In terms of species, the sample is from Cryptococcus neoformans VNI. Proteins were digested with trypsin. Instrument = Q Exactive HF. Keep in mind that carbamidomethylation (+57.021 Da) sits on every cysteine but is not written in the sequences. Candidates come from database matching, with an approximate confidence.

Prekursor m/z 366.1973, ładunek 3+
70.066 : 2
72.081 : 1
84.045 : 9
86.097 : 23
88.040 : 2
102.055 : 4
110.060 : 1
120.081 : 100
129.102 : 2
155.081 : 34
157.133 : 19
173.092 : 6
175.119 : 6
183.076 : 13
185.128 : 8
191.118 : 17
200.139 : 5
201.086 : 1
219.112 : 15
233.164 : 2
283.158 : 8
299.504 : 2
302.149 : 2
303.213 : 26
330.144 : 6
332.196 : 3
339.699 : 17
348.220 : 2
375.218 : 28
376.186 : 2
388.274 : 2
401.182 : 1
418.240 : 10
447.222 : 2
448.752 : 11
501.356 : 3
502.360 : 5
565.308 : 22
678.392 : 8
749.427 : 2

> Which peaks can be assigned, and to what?
y1: 175.119
y2: 303.213
y3: 418.240
y4: 565.308
y4++: 283.158
y5: 678.392
y5++: 339.699
y6: 749.427
y6++: 375.218
y7++: 448.752
y7+++: 299.504
b2: 201.086
b2-H2O: 183.076
b3-H2O: 330.144
b4-H2O: 401.182
a1: 102.055
a2: 173.092
internal-AL-CO: 157.133
internal-AL: 185.128
internal-AF-CO: 191.118
internal-AF: 219.112
internal-FAL: 332.196
internal-LFD: 376.186
internal-ALFD: 447.222
E-H2O immonium: 84.045
L/I immonium: 86.097
D immonium: 88.040
F immonium: 120.081

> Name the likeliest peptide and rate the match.
1. EAFALFDKR, very high, 99%